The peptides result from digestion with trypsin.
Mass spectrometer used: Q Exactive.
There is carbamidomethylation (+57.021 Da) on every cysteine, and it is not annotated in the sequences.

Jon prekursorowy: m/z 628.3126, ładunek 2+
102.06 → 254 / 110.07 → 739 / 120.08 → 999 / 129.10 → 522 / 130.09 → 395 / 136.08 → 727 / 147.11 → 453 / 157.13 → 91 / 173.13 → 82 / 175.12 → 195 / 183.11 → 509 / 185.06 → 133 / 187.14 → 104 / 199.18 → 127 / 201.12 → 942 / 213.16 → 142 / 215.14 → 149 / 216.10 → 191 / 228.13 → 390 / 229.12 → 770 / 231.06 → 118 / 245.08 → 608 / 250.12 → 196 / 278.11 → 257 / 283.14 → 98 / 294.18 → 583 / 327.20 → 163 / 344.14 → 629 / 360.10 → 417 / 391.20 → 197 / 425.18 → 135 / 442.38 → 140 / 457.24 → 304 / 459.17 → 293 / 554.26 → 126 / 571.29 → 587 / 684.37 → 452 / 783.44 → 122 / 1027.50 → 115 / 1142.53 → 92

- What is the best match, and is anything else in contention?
  LDDEVINYFK
Estimated probability: 0.99
Next best: none close

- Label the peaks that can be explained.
  147.11: y1
294.18: y2
457.24: y3
571.29: y4
684.37: y5
783.44: y6
1027.50: y8
1142.53: y9
229.12: b2
344.14: b3
129.10: y1-H2O
130.09: y1-NH3
554.26: y4-NH3
201.12: a2
213.16: int(VI)
228.13: int(IN)
231.06: int(DD)
245.08: int(DE)
250.12: int(NY-CO)
278.11: int(NY)
327.20: int(VIN)
360.10: int(DDE)
391.20: int(INY)
425.18: int(NYF)
459.17: int(DDEV)
102.06: imm E
120.08: imm F
136.08: imm Y

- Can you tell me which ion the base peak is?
  Ion: imm F. m/z: 120.08. Corresponds to the immonium ion of phenylalanine.

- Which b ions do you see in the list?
  b2 and b3.

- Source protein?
  BrnA antitoxin of type II toxin-antitoxin system (HMPREF9195_00665, A0AA87NU24, Treponema medium), residues 27 to 36.

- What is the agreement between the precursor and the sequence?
  Calculated m/z: 628.3139; error: -2.0 ppm.